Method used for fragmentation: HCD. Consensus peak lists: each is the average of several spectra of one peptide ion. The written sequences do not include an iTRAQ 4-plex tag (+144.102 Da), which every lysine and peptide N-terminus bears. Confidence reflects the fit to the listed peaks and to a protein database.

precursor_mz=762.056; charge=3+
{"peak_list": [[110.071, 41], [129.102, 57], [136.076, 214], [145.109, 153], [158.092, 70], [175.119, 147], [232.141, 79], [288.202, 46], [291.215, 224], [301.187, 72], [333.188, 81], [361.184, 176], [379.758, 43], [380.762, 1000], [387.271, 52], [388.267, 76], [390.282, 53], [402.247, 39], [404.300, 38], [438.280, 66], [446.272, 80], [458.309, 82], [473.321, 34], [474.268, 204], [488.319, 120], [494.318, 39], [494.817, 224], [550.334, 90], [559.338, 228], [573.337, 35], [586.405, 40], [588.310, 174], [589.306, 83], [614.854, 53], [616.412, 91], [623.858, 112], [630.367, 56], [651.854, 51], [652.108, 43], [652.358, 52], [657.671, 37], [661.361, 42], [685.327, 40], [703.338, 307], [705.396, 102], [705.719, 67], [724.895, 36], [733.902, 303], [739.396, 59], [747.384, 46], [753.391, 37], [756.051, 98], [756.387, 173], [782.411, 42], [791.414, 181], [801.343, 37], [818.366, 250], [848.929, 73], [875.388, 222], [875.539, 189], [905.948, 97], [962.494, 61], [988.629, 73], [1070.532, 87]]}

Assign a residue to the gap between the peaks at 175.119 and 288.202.
The gap comes to 113.083. The residue that fits is leucine or isoleucine (L/I), residue mass 113.084.

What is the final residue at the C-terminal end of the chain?
R = arginine.

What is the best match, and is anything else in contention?
SELNDDGYEEIDKTVLR
How sure: 0.99
Other candidates: none close

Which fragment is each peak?
175.119 y1
288.202 y2
387.271 y3
488.319 y4
380.762 y5++
875.539 y6
438.280 y6++
988.629 y7
494.817 y7++
559.338 y8++
623.858 y9++
705.396 y10++
733.902 y11++
791.414 y12++
848.929 y13++
905.948 y14++
962.494 y15++
232.141 b1
361.184 b2
474.268 b3
588.310 b4
703.338 b5
818.366 b6
875.388 b7
158.092 y1-NH3
550.334 y8-H2O++
614.854 y9-H2O++
724.895 y11-H2O++
782.411 y12-H2O++
685.327 b5-H2O
801.343 b6-NH3
333.188 a2
446.272 a3
756.051 p-H2O+++
756.387 p-NH3+++
473.321 int. KTV
586.405 int. KTVL
630.367 int. EIDK
136.076 imm(Y)
145.109 whole tag
589.306 b4 iso1

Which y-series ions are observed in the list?
y1, y2, y3, y4, y5, y6, y7, y8, y9, y10, y11, y12, y13, y14 and y15.

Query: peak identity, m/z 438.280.
That peak, m/z 438.280, is y6++: the last 6 residues (DKTVLR), charge 2+.

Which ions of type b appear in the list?
b1, b2, b3, b4, b5, b6 and b7.